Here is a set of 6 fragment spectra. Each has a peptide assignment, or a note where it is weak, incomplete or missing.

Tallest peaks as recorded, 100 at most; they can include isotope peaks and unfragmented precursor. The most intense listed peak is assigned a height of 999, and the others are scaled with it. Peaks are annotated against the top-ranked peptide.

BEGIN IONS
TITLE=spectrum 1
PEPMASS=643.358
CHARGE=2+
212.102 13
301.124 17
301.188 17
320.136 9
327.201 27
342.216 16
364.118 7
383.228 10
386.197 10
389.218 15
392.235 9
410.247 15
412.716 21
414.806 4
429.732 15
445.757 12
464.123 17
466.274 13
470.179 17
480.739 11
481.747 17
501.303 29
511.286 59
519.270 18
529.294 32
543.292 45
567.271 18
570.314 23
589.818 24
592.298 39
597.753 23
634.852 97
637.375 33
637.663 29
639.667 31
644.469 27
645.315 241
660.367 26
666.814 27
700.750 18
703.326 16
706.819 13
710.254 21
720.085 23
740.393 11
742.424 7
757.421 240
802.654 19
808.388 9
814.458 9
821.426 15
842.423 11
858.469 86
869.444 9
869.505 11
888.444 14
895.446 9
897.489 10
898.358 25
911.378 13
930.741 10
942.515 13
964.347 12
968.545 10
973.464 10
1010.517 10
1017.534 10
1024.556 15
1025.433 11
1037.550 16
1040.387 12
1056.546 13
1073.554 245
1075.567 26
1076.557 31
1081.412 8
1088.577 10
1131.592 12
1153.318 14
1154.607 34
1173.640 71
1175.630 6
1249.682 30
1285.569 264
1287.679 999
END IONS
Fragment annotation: 389.218 is y4, 660.367 is y6, 757.421 is y7, 858.469 is y8, 429.732 is y8++, 1073.554 is y11, 327.201 is b4, 529.294 is b6, 897.489 is b9, 570.314 is b12++, 740.393 is y7-NH3, 1056.546 is y11-NH3, 1154.607 is y12-H2O, 410.247 is b5-H2O, 511.286 is b6-H2O, 501.303 is a6, 869.505 is a9, 634.852 is precursor-NH3++
Putative peptide: LVGGTTPGK(hib)GGQK (probable, 85%)
Modifications: hydroxyisobutyrylation on K9 | Residues the ladder does not order: L1-V2, G8-K9, G10-Q12

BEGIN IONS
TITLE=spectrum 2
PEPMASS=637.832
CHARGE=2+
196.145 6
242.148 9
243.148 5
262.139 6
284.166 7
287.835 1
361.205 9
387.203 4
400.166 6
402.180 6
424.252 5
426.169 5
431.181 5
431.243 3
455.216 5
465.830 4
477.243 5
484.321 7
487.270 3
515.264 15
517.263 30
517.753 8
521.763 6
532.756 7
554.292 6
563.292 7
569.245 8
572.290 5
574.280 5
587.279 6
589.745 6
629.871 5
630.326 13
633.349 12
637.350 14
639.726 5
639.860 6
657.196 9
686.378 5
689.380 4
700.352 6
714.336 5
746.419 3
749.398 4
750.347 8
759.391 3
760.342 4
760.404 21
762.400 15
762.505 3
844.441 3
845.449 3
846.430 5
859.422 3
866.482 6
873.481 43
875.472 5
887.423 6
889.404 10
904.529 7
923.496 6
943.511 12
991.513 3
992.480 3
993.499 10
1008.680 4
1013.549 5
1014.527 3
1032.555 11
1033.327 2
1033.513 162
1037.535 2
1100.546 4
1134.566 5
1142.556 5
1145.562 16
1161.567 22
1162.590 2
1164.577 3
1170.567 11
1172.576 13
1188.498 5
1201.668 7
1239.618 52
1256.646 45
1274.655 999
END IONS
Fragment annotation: 431.243 is y3, 760.404 is y5, 873.481 is y6, 1033.513 is y7, 517.263 is y7++, 1161.567 is y8, 242.148 is b2, 402.180 is b3, 515.264 is b4, 572.290 is y8-H2O++, 487.270 is a4, 1274.655 is precursor
Putative peptide: LQC(cam)LK(hib)DFHK (favoured, 75%) or LQC(cam)LKDFHK(hib) (outside chance, 10%)
The site of the modification is ambiguous.

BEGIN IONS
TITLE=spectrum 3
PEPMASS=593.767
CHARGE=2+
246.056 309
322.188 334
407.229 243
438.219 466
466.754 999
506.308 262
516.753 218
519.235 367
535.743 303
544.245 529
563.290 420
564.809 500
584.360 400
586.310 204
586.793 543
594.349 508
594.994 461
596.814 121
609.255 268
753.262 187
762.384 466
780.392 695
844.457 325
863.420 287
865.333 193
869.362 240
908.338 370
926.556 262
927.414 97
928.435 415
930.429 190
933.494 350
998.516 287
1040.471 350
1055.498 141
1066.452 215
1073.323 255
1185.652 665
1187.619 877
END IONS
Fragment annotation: 322.188 is y2, 780.392 is y5, 927.414 is y6, 1055.498 is y7, 865.333 is b6, 762.384 is y5-H2O, 863.420 is y6-CH4SO, 519.235 is y7-H2O++
Putative peptide: MQM(ox)EK(hib)DFR (favoured, 75%) or M(ox)QMEK(hib)DFR (outside chance, 5%)
The site of the modification is ambiguous.

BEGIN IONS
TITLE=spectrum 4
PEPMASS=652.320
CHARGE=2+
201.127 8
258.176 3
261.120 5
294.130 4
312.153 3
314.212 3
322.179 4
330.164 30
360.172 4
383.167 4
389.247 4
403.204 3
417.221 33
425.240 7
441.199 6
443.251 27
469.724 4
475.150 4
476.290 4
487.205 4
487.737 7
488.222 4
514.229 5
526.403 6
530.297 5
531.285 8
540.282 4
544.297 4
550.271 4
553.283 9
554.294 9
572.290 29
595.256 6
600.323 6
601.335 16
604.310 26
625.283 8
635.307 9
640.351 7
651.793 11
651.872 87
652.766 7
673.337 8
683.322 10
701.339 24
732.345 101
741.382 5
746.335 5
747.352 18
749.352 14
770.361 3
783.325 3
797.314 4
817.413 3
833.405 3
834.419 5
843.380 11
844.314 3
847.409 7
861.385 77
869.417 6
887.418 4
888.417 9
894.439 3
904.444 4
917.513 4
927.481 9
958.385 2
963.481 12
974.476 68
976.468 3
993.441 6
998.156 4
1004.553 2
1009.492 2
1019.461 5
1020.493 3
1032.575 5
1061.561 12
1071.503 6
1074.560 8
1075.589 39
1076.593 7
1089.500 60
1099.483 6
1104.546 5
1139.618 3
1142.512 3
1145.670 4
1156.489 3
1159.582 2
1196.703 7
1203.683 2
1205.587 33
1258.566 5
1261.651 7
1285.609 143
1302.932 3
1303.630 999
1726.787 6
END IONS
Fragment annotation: 417.221 is y3, 732.345 is y5, 861.385 is y6, 974.476 is y7, 487.737 is y7++, 1089.500 is y8, 330.164 is b2, 443.251 is b3, 572.290 is b4, 701.339 is b5, 887.418 is b6, 843.380 is y6-H2O, 1071.503 is y8-H2O, 312.153 is b2-H2O, 425.240 is b3-H2O, 683.322 is b5-H2O, 869.417 is b6-H2O, 544.297 is a4, 673.337 is a5, 1303.630 is precursor, 487.205 is DLEE internal
Putative peptide: K(hib)DLEEWNQR (probable, 90%)
Modifications: hydroxyisobutyrylation on K1 | Residues the ladder does not order: N7-R9

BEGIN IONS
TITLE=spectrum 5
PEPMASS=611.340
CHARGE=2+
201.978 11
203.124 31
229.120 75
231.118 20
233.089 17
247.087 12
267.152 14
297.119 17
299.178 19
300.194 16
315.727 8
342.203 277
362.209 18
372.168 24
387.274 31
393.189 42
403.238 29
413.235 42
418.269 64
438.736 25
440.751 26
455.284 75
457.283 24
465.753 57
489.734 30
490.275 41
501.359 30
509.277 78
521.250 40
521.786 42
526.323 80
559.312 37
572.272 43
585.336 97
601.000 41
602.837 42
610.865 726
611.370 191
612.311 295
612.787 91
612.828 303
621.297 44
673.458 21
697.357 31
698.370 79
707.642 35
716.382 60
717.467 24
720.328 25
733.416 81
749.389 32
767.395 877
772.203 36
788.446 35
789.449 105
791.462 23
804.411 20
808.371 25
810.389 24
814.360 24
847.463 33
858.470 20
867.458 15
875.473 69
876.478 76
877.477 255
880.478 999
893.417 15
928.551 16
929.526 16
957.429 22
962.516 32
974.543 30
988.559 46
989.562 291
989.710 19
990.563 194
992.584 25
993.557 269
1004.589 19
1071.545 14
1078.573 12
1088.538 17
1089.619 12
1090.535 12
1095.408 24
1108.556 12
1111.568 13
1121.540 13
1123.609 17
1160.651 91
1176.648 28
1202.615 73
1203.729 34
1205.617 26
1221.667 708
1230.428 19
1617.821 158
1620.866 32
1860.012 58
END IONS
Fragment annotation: 418.269 is y3, 767.395 is y6, 880.478 is y7, 440.751 is y7++, 993.557 is y8, 229.120 is b2, 342.203 is b3, 455.284 is b4, 526.323 is b5, 804.411 is b7, 749.389 is y6-H2O, 1089.619 is y9-NH3, 602.837 is precursor-NH3++, 1221.667 is precursor
Putative peptide: DLILADYGK(hib)K (favoured, 80%) or DLILADYGKK(hib) (outside chance, 10%)
The site of the modification is ambiguous.

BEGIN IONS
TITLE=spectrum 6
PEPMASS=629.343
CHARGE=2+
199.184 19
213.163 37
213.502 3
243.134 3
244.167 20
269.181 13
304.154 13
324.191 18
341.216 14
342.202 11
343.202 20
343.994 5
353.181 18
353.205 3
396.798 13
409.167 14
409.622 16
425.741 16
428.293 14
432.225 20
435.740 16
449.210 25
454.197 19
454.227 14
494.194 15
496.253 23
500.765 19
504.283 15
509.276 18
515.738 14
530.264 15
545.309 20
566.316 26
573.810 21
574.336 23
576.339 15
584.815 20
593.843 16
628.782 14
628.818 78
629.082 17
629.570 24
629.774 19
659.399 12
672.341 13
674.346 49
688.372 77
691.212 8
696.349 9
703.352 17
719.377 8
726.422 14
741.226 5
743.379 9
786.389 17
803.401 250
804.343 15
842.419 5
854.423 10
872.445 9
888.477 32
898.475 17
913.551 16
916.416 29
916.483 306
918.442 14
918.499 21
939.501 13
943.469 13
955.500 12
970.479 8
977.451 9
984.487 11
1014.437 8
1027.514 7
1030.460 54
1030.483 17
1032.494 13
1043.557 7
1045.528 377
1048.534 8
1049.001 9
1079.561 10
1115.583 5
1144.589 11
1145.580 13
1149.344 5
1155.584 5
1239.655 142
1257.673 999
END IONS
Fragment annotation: 574.336 is y4, 688.372 is y5, 803.401 is y6, 916.483 is y7, 1045.528 is y8, 1144.589 is y9, 213.163 is b2, 342.202 is b3, 955.500 is b8, 898.475 is y7-H2O, 1027.514 is y8-H2O, 324.191 is b3-H2O, 1257.673 is precursor
Putative peptide: LVEIDNGK(hib)QR (probable, 90%)
Modifications: hydroxyisobutyrylation on K8 | Residues the ladder does not order: G7-K8, Q9-R10

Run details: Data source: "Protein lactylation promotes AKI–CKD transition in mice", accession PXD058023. Sample organism: Mus musculus. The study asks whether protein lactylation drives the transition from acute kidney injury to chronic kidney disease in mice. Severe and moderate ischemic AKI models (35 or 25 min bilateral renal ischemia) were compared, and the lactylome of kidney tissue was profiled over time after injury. Protein digestion was performed with trypsin. MS/MS acquired on timsTOF Pro. Fragments with a clear isotope pattern were recalculated as singly charged ions.